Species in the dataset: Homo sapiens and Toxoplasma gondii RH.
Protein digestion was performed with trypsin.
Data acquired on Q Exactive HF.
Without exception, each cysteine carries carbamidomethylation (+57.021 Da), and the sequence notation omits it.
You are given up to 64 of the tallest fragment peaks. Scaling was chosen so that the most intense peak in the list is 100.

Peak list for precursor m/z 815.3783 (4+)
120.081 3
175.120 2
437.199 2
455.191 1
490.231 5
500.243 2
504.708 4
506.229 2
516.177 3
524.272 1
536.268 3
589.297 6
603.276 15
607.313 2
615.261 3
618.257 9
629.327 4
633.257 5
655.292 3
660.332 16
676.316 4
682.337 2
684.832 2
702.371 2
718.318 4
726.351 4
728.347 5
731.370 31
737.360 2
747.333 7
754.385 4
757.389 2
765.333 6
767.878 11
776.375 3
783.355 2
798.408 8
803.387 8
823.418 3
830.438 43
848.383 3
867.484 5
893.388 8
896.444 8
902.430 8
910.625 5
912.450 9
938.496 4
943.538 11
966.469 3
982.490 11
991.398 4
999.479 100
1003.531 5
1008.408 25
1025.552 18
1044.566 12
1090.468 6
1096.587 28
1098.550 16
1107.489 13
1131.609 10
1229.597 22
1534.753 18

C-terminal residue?
Arginine, R.

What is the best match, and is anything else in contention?
NPENYFQDVEQAAFAPAHMVPGIEPSEDR (confidence 0.98)

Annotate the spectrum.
{"120.081": "imm F", "175.120": "y1", "437.199": "PAHM internal", "455.191": "b4", "490.231": "FQDV internal", "500.243": "y9²⁺", "506.229": "y4", "536.268": "PAHMV internal", "603.276": "y5", "618.257": "b5", "765.333": "b6", "767.878": "y14²⁺", "803.387": "y15²⁺", "893.388": "b7", "902.430": "y8", "912.450": "y17²⁺", "991.398": "b8-NH3", "999.479": "y9", "1008.408": "b8", "1090.468": "b9-NH3", "1098.550": "y10", "1107.489": "b9", "1229.597": "y11", "1534.753": "y14"}

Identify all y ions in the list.
y1, y4, y5, y8, y9, y10, y11, y14, y15 and y17.

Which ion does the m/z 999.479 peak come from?
m/z: 999.479 | Ion: y9 | Description: the last 9 residues (PGIEPSEDR), charge 1+

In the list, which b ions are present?
b4, b5, b6, b7, b8 and b9.

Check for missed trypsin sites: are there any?
Zero missed sites.